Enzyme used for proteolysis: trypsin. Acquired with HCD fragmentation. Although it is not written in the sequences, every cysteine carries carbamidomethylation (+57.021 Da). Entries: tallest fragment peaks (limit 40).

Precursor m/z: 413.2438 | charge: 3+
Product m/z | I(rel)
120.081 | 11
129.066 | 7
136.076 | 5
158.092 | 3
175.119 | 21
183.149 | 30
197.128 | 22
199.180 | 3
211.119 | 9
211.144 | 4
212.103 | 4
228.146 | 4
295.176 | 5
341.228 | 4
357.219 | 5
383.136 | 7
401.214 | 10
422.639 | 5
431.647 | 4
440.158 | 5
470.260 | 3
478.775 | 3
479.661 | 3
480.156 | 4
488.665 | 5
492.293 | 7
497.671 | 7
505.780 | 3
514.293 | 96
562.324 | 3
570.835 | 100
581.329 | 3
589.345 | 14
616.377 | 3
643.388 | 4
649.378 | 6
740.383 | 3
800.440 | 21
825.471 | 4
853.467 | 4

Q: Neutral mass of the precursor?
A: It is 1236.710 Da, since (m/z − 1.00728) × 3 gives that value.

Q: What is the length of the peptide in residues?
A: 11 residues in total.

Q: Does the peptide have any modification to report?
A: No, none.

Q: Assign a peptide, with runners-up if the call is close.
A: PIARPNPGFLR
Estimated probability: 0.99

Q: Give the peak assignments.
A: 120.081 is imm. F | 158.092 is y(1)-NH3 | 175.119 is y(1) | 183.149 is a(2) | 211.144 is b(2) | 212.103 is PN internal | 228.146 is AR internal | 295.176 is y(5)++ | 341.228 is IAR internal | 470.260 is y(8)-NH3++ | 478.775 is y(8)++ | 492.293 is y(4) | 505.780 is y(9)-NH3++ | 514.293 is y(9)++ | 562.324 is y(10)-NH3++ | 570.835 is y(10)++ | 589.345 is y(5) | 649.378 is b(6) | 800.440 is y(7)

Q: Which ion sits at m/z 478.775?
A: m/z: 478.775 | Ion: y(8)++ | Description: the last 8 residues (RPNPGFLR), charge 2+